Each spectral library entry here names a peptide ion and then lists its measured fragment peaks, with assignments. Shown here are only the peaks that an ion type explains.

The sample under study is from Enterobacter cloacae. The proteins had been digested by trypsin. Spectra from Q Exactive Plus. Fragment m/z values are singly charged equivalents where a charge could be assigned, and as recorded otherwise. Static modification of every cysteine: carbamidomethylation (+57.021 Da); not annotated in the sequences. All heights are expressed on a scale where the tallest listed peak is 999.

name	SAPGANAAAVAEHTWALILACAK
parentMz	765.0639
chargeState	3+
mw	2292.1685
M/Z	int	Ion
226.12	116	internal APG
378.18	99	y3
449.22	137	y4
562.30	159	y5
675.39	114	y6
788.46	192	y7
859.51	199	y8
1045.58	318	y9
1146.64	212	y10
1283.70	152	y11
1483.77	108	y13
1724.92	316	y16
1795.96	165	y17
1910.01	176	y18
1916.03	305	b20
1981.04	131	y19
2038.06	283	y20
2117.10	374	y21-18
2135.11	999	y21
//
How sure: 99%

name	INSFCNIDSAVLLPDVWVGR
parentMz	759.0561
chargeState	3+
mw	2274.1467
M/Z	int	Ion
175.12	27	y1
185.17	11	internal VL-28
213.09	40	internal PD
213.16	15	internal VL
228.14	20	b2
232.14	15	y2
312.16	36	internal PDV
315.17	10	b3
331.21	16	y3
503.19	11	internal CNID
517.29	54	y4
597.30	14	internal PDVWV
604.25	10	b5-18
616.36	204	y5
622.26	19	b5
719.28	29	b6-17
731.39	71	y6
736.31	46	b6
821.40	15	a7
828.44	999	y7
832.36	23	b7-17
849.39	39	b7
941.52	174	y8
964.42	24	b8
1033.44	84	b9-18
1051.46	41	b9
1054.61	148	y9
1104.48	116	b10-18
1122.49	115	b10
1153.68	24	y10
1203.54	44	b11-18
1221.56	71	b11
//
How sure: 99%

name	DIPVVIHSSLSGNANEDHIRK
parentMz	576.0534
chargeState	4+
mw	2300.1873
M/Z	int	Ion
169.13	94	internal PV-28
197.13	150	internal PV
201.12	355	a2
229.12	48	b2
296.20	117	internal PVV
546.34	49	internal PVVIH
553.36	45	y4
668.38	30	y5
797.42	27	y6
889.46	42	y16(2+)
911.47	39	y7
1153.56	999	y10
1240.61	95	y11
1353.69	37	y12
1423.69	25	y13-17
1440.71	148	y13
1509.72	31	y14-18
1527.75	144	y14
1646.80	79	y15-18
1664.81	260	y15
1876.97	133	y17
1976.02	64	y18
2055.08	93	y19-18
2073.09	325	y19
//
How sure: 99%

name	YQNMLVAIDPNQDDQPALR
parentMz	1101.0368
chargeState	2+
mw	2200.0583
M/Z	int	Ion
175.12	39	y1
218.10	11	internal NM-28
243.11	20	internal QN
246.09	36	internal NM
275.10	16	b2-17
292.13	131	b2
359.18	97	internal NML
374.15	21	internal QNM
389.15	12	b3-17
406.17	146	b3
456.29	89	y4
458.24	44	internal NMLV
487.24	25	internal QNML
509.22	26	a4
537.21	71	b4
567.33	19	y5-17
584.35	176	y5
622.30	38	a5
633.27	33	b5-17
650.30	58	b5
699.38	60	y6
732.34	29	b6-17
749.37	30	b6
803.38	30	b7-17
820.40	27	b7
1056.51	19	y9
1136.54	31	y10-17
1153.56	999	y10
1250.58	10	y11-18
1251.56	27	y11-17
1268.59	403	y11
1381.67	199	y12
1435.68	16	y13-17
1452.71	547	y13
1551.78	262	y14
1664.86	54	y15
1795.90	12	y16
//
How sure: 99%

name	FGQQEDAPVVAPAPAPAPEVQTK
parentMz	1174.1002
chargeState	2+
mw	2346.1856
M/Z	int	Ion
186.09	18	internal GQ
197.13	28	internal PV
227.10	10	internal PE
240.10	11	internal QE-18
248.16	15	y2
257.12	19	internal QQ
258.11	23	internal QE
296.20	19	internal PVV
314.15	31	internal GQQ
326.17	11	internal PEV
333.16	32	b3
337.19	35	internal APAP
367.24	23	internal APVV
373.14	30	internal QED
444.18	37	b4-17
454.23	23	internal PEVQ
461.22	37	b4
475.29	34	y4
572.25	13	b5-18
573.23	17	b5-17
590.26	29	b5
622.32	25	internal PAPEVQ
687.28	56	b6-18
701.38	311	y6
705.29	55	b6
758.32	56	b7-18
776.32	178	b7
869.48	421	y8
954.43	13	b9-18
955.42	13	b9-17
972.44	78	b9
1037.56	431	y10
1071.52	119	b10
1108.60	45	y11
1142.54	76	b11
1205.65	999	y12
1276.69	559	y13
1375.76	205	y14
1474.83	22	y15
1571.88	623	y16
//
How sure: 99%